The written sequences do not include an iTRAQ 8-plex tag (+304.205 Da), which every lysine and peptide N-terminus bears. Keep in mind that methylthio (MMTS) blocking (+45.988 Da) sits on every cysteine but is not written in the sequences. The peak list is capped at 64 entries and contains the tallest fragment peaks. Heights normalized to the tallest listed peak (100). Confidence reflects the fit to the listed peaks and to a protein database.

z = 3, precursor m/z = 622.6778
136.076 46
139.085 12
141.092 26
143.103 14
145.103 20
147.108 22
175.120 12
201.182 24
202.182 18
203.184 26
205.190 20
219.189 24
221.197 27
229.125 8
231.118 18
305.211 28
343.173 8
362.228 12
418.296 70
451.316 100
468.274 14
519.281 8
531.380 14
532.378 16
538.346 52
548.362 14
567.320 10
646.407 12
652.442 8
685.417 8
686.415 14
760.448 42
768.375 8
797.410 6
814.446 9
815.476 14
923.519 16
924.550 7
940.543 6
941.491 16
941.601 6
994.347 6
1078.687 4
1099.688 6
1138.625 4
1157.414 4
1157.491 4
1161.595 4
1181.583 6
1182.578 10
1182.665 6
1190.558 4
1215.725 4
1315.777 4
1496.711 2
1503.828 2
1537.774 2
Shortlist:
1. IINDYEEFSK [99%]
Error: +4.5 ppm | Matched intensity: 43% | Backbone bonds with an ion: 8 of 9 | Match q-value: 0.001 | Protein: Caspase-8 (CASP8, Q14790) | Organism: Homo sapiens | Measured neutral mass: 1865.012 Da | Residues the ladder does not order: N3-D4
Assigned peaks: imm(Y) 136.076; whole tag 305.211; b1 418.296; y1 451.316; b2 531.380; y2 538.346; y3 685.417; b4 760.448; y4 814.446; b5 923.519; b7 1181.583

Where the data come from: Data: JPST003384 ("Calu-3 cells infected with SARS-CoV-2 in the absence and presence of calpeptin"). The sample was taken from Homo sapiens. Sample details: strain: Calu-3; material: cells. The proteins underwent trypsin digestion. Instrument used: TripleTOF 5600.